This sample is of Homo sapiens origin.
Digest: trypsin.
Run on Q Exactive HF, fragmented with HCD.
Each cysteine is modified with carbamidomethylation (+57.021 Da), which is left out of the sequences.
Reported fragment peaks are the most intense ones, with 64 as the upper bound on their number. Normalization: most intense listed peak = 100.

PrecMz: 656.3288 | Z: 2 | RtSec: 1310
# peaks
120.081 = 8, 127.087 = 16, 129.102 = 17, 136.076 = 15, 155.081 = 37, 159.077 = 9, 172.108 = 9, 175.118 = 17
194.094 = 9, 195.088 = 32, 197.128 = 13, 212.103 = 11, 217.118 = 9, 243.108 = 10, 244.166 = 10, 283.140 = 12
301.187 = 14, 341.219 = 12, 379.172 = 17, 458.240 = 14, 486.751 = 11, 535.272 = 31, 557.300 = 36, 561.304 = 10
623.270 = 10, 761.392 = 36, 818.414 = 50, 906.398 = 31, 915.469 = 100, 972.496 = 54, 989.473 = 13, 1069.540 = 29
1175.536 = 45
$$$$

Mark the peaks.
244.17 is y2, 301.19 is y3, 557.30 is y6, 761.39 is y8, 818.41 is y9, 915.47 is y10, 458.24 is y10^2, 972.50 is y11, 486.75 is y11^2, 1069.54 is y12, 535.27 is y12^2, 243.11 is b4, 129.10 is y1-H2O, 379.17 is b6-H2O, 127.09 is int. GP-CO, 155.08 is int. GP, 212.10 is int. GGP, 283.14 is int. QGP, 120.08 is imm F

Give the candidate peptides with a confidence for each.
GAGGPGPGGFGAQGPK
Posterior probability: 0.99

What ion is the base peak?
That peak, m/z 915.469, is y10: the last 10 residues (PGGFGAQGPK), charge 1+.

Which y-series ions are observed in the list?
y2, y3, y6, y8, y9, y10, y11 and y12.